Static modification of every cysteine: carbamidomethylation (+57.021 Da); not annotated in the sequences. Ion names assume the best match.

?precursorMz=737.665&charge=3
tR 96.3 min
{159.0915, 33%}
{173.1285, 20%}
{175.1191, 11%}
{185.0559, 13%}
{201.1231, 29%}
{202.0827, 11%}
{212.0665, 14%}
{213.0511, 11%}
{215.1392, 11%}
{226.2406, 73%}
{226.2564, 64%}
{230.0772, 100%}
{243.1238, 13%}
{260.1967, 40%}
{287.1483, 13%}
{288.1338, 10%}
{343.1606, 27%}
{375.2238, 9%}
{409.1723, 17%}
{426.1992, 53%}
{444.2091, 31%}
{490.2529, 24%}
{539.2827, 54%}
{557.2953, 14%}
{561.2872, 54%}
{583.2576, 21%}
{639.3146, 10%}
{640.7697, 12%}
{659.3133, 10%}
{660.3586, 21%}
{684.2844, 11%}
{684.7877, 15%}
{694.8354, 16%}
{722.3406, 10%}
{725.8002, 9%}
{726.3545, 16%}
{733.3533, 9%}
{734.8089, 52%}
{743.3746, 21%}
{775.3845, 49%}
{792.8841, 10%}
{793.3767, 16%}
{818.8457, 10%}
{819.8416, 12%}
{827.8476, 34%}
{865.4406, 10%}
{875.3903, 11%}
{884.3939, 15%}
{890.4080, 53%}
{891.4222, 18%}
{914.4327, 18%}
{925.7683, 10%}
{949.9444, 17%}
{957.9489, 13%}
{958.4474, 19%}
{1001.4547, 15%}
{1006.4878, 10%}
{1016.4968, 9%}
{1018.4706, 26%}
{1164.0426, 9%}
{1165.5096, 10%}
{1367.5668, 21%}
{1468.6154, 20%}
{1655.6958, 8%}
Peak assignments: 159.0915 is imm W, 202.0827 is a2, 212.0665 is b2-H2O, 213.0511 is b2-NH3, 215.1392 is LT internal, 230.0772 is b2, 260.1967 is y2, 288.1338 is WT internal, 343.1606 is b3, 375.2238 is y3, 426.1992 is b4-H2O, 444.2091 is b4, 490.2529 is y4, 539.2827 is b5-H2O, 557.2953 is b5, 561.2872 is y5, 583.2576 is y10++, 640.7697 is y11++, 660.3586 is y6, 684.2844 is y12++, 684.7877 is y12++ iso1, 725.8002 is y13-H2O++, 726.3545 is b6-NH3, 734.8089 is y13++, 743.3746 is b6, 775.3845 is y7, 818.8457 is y14-H2O++, 827.8476 is y14++, 875.3903 is y15-H2O++, 884.3939 is y15++, 890.4080 is y8, 914.4327 is b8-NH3, 1001.4547 is y9-NH3, 1018.4706 is y9, 1165.5096 is y10, 1367.5668 is y12, 1468.6154 is y13
Peptide: DNLTLWTSDM[+15.9949]QDDVADDIK, 99%
Modified residues: oxidation on M10
Chemical formula: C92H143N23O38S
Theoretical neutral mass: 2209.9685 Da
Matched intensity: 67%
Cleavages seen: 16 of 18
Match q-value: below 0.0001
Precursor neutral mass: 2209.973 Da
Residues the ladder does not order: D1-N2, I18-K19

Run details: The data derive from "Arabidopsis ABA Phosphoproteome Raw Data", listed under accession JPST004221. This sample is of Arabidopsis thaliana origin. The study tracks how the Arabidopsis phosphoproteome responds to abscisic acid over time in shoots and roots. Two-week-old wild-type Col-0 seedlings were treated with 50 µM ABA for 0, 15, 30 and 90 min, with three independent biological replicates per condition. The sample: strain: Col-0; genotype: wild type; material: root; treatment: abscisic acid (ABA); dose: 50 µM; time: 0 min; extract: phosphopeptide enrichment (HAMMOC). Digestion protease: trypsin. Mass spectrometer: Q Exactive. Fragmentation method: HCD.